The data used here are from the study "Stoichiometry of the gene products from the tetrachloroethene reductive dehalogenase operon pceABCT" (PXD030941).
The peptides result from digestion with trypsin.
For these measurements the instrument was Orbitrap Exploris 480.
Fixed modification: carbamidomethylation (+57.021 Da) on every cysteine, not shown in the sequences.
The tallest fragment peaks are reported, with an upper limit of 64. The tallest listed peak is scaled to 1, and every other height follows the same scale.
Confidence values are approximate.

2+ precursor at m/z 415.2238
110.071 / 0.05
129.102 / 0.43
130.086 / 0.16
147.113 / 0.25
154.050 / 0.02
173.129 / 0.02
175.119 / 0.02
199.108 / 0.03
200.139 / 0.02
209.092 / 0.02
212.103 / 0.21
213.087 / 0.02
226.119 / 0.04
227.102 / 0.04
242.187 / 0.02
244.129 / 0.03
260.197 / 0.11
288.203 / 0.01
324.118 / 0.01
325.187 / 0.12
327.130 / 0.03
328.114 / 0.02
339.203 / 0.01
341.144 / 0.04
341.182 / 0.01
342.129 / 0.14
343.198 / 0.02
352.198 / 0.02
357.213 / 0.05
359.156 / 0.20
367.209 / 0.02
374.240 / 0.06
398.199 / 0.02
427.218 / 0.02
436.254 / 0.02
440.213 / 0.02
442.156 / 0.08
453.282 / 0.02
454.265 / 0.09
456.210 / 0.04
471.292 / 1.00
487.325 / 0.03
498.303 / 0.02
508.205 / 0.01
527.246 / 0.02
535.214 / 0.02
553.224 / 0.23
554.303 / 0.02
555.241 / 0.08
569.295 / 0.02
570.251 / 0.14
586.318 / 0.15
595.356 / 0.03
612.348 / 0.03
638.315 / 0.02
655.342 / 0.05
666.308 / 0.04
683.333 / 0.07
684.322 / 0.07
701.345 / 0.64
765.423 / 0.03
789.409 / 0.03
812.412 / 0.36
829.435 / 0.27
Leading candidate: KDDPNLK
Reliability: 99%
PTMs: none; Elemental formula: C35H60N10O13; Calculated monoisotopic mass: 828.4341 Da; Precursor mass error: -1.3 ppm; Share of listed intensity explained: 82%; Backbone bonds with an ion: 6 of 6; Observed mass: 828.433 Da; Stretches of unproven order: none
Explained peaks: 471.29 -> y4 | 701.35 -> y6 | 129.10 -> y1-18 | 829.44 -> precursor | 147.11 -> y1 | 553.22 -> b5-17 | 212.10 -> PN internal | 359.16 -> b3 | 130.09 -> y1-17 | 586.32 -> y5 | 342.13 -> b3-17 | 570.25 -> b5 | 325.19 -> PNL internal | 260.20 -> y2 | 454.27 -> y4-17 | 442.16 -> DDPN internal | 684.32 -> y6-17 | 683.33 -> b6 | 374.24 -> y3 | 357.21 -> y3-17 | 655.34 -> a6 | 341.14 -> b3-18 | 666.31 -> b6-17 | 227.10 -> b2-17 | 456.21 -> b4 | 226.12 -> b2-18 | 327.13 -> DPN internal | 244.13 -> b2 | 242.19 -> y2-18 | 453.28 -> y4-18 | 213.09 -> DP internal | 569.30 -> y5-17 | 440.21 -> DPNL internal | 328.11 -> DDP internal